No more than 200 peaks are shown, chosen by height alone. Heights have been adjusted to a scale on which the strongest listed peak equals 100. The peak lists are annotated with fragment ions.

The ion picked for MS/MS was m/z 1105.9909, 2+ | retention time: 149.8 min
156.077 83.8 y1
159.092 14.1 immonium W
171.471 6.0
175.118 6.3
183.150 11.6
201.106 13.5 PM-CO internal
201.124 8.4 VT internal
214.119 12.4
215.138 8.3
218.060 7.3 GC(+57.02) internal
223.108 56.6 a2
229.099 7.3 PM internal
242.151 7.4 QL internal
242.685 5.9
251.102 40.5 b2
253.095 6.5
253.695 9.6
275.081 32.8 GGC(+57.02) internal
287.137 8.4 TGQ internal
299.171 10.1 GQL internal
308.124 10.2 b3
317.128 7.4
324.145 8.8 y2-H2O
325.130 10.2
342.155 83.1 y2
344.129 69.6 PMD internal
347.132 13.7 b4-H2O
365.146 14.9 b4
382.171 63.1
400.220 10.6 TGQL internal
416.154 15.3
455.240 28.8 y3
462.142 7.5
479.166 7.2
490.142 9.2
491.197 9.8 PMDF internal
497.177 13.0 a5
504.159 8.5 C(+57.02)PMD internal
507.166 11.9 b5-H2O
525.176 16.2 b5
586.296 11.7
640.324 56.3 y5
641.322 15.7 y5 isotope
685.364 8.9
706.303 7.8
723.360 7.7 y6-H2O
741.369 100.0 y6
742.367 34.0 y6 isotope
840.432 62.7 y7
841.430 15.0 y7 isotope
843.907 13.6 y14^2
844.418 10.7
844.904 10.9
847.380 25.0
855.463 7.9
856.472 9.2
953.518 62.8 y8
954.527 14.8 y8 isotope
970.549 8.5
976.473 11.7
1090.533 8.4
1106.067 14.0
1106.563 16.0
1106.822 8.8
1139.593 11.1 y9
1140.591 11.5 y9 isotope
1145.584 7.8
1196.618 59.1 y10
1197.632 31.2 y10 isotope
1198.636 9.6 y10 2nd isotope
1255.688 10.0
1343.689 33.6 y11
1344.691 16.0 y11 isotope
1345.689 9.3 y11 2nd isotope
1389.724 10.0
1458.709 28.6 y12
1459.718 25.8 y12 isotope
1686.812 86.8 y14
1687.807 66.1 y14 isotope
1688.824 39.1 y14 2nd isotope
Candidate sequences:
#1 SYGGC(+57.02)PMDFGWLVTGQLWH (confidence 99%)
Modifications: carbamidomethylation on C5; Mass error: -1.9 ppm; Explained intensity: 79%; Source protein: Uncharacterized protein (NEMVEDRAFT_v1g205949, A7S2W7); Protein positions: 385-403; Species: Nematostella vectensis; Precursor neutral mass: 2209.967 Da; Specificity: one end was not made by the enzyme; Order not shown by the fragments: S1-Y2, P6-M7, G15-Q16

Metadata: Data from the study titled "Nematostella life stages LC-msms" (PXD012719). Sample organism: Nematostella vectensis. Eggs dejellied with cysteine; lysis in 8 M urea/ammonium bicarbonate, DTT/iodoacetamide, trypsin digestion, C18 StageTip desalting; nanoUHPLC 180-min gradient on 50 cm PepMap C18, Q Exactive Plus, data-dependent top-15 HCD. The proteins had been digested by trypsin. Peptides were fragmented with HCD.